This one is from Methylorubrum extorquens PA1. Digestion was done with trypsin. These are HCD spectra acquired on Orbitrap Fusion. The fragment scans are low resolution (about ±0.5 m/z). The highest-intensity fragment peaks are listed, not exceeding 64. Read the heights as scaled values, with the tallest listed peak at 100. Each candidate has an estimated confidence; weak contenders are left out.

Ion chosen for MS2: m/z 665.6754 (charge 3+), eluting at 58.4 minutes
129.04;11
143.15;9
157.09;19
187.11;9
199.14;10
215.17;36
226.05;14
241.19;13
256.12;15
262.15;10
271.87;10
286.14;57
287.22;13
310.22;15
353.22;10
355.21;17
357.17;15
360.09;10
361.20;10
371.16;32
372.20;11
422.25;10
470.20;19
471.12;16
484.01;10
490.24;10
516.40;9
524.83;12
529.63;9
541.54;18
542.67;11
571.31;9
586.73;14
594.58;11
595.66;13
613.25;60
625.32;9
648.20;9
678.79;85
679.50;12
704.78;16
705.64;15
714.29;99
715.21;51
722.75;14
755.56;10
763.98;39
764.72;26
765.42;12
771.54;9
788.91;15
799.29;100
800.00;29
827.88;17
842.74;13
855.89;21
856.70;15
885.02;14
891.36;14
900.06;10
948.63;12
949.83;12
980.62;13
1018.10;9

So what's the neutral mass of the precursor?
Applying (m/z − 1.00728) × 3 yields 1994.004 Da.

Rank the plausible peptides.
VDALAVAMGTSHGAYKFTR 99%

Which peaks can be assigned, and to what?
{"y15^2": 799.29, "y5": 714.29, "y12^2": 678.79, "y11^2": 613.25, "b3": 286.14, "y5 iso1": 715.21, "b2": 215.17, "a4": 371.16, "y16^2": 855.89, "y1-H2O": 157.09, "b5": 470.20, "b15^2": 722.75, "y18^2": 948.63, "y17^3": 594.58, "b8": 771.54, "a2": 187.11}

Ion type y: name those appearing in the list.
y5, y11, y12, y15, y16, y17 and y18.

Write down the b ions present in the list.
b2, b3, b5, b8 and b15.

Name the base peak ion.
m/z 799.29 is labelled y15^2, which refers to the last 15 residues (AVAMGTSHGAYKFTR), charge 2+.

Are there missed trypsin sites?
1, on the C-terminal side of K16.